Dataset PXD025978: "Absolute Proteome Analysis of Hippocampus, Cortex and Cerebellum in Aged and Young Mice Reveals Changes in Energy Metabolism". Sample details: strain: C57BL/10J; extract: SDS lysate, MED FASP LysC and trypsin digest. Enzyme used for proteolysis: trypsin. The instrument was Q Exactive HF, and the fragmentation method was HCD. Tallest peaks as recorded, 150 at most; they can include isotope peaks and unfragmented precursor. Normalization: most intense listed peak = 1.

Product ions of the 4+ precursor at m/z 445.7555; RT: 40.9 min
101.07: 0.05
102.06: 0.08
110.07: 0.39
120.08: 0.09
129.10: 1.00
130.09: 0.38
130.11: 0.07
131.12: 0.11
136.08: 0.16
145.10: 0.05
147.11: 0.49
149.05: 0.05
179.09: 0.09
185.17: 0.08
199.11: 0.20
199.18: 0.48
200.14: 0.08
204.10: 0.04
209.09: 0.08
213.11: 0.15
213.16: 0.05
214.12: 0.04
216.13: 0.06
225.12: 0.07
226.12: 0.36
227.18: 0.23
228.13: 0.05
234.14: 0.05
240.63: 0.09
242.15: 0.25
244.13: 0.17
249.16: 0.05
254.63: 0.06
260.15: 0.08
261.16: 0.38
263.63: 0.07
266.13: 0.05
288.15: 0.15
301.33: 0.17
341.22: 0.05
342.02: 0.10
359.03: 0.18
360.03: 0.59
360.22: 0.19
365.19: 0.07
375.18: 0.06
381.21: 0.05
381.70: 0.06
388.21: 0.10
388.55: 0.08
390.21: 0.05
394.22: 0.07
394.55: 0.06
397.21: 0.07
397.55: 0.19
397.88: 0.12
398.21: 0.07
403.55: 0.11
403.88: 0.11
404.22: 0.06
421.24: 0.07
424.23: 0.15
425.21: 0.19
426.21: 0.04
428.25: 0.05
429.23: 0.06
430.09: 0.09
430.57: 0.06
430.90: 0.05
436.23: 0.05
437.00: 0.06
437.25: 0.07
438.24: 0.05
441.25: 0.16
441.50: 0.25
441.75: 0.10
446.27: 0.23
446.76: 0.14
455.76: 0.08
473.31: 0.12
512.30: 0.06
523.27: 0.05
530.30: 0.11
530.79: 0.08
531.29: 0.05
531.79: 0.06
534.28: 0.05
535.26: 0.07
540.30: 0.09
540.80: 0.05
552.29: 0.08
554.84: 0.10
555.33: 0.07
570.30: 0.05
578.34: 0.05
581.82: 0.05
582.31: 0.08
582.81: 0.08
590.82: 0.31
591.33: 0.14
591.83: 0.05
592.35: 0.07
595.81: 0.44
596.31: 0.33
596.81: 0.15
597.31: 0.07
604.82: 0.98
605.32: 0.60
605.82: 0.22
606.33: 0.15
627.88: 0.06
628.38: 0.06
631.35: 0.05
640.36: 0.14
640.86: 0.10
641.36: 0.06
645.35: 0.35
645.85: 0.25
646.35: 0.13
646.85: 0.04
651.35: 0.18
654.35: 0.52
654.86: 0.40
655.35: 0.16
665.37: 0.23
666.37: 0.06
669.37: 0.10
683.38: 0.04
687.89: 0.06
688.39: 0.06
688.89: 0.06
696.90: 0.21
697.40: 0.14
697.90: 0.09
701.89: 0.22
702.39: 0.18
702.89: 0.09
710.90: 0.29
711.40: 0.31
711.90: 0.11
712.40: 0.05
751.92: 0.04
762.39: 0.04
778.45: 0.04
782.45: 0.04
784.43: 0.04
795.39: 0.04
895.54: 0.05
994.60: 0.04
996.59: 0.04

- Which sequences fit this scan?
  RMHTAVRLNEVIVNK, very strong

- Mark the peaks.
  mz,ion
129.10,y1-H2O
604.82,b10(2+)
605.32,b10(2+) iso1
654.35,b11(2+)
147.11,y1
595.81,b10-H2O(2+)
654.86,b11(2+) iso1
110.07,Imm-H
130.09,y1-NH3
261.16,y2
645.35,b11-H2O(2+)
596.31,b10-H2O(2+) iso1
711.40,b12(2+) iso1
710.90,b12(2+)
645.85,b11-H2O(2+) iso1
441.50,p-NH3(4+)
605.82,b10(2+) iso2
701.89,b12-H2O(2+)
425.21,b3
360.22,y3
702.39,b12-H2O(2+) iso1
244.13,y2-NH3
441.25,p-H2O(4+)
655.35,b11(2+) iso2
288.15,b2
213.11,b3(2+)
606.33,b10(2+) iso3
596.81,b10-H2O(2+) iso2
646.35,b11-H2O(2+) iso2
473.31,y4
403.55,b10(3+)
403.88,b10(3+) iso1
711.90,b12(2+) iso2
441.75,p-NH3(4+) iso1
540.30,b9(2+)
702.89,b12-H2O(2+) iso2
260.15,a2
200.14,internal LN-CO
102.06,Imm-E
185.17,internal VI-CO
397.21,a3
263.63,b4(2+)
130.11,y1-H2O iso1
597.31,b10-H2O(2+) iso3
627.88,y11(2+)
404.22,b10(3+) iso2
531.79,b9-NH3(2+)
628.38,y11(2+) iso1
254.63,b4-H2O(2+)
540.80,b9(2+) iso1
228.13,internal LN
213.16,internal VI
712.40,b12(2+) iso3
214.12,internal VN
204.10,b3-H2O(2+)
751.92,b13-NH3(2+)
426.21,b3 iso1
646.85,b11-H2O(2+) iso3

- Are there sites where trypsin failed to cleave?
  2, on the C-terminal side of R1 and R7.

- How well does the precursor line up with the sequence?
  Against the calculated m/z of 445.7557, the error is -0.5 ppm.

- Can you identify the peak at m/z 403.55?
  The peak at m/z 403.55 is the ion b10(3+), which here means the first 10 residues (RMHTAVRLNE), charge 3+.

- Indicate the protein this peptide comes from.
  Solute carrier family 12 member 5 (Slc12a5, Q91V14), residues 1071 to 1085.